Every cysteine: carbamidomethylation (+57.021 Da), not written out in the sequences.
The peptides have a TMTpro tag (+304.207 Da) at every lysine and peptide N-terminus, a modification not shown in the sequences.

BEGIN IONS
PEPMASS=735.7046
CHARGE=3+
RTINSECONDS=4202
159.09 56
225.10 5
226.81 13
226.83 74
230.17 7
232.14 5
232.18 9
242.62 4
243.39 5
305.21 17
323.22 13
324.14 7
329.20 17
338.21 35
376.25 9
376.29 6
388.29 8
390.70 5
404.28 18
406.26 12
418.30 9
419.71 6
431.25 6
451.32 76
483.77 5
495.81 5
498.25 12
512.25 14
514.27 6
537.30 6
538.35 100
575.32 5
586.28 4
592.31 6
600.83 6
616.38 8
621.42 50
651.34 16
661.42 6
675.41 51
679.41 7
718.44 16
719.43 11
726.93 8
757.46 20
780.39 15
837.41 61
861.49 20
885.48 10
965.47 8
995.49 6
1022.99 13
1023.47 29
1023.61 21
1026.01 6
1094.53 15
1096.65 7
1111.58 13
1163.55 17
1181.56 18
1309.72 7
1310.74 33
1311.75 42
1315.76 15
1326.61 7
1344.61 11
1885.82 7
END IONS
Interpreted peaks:
* 159.09 = immonium W
* 225.10 = int HS
* 305.21 = cleaved tag
* 324.14 = int WH
* 329.20 = y3-H2O²⁺
* 338.21 = y3²⁺
* 406.26 = b1
* 431.25 = y4²⁺
* 451.32 = y1
* 537.30 = b2
* 538.35 = y2
* 651.34 = b3
* 675.41 = y3
* 780.39 = b4
* 837.41 = b5
* 861.49 = y4
* 1094.53 = b7
* 1111.58 = y6
* 1163.55 = b8-H2O
* 1181.56 = b8
* 1326.61 = b9-H2O
* 1344.61 = b9
Proposed sequence: TMNEGWASYWHSK - near certain
Modified residues: only the fixed ones
Elemental formula: C88[13C]14H147N21[15N]4O27S
Mass error: -2.3 ppm
Explained intensity: 50%
Organism: Bdellovibrio bacteriovorus
Measured neutral mass: 2204.092 Da
Residues the ladder does not order: W6-A7

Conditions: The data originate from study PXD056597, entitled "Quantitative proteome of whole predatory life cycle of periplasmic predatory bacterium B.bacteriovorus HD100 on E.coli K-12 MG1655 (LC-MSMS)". The origin of the sample is Bdellovibrio bacteriovorus HD100. Sample details: strain: HD100 and K-12 MG1655; material: cell pellet; genotype: wild type; medium: Ca/HEPES buffer. Cleavage enzyme: trypsin. The mass spectrometer was Orbitrap Fusion Lumos.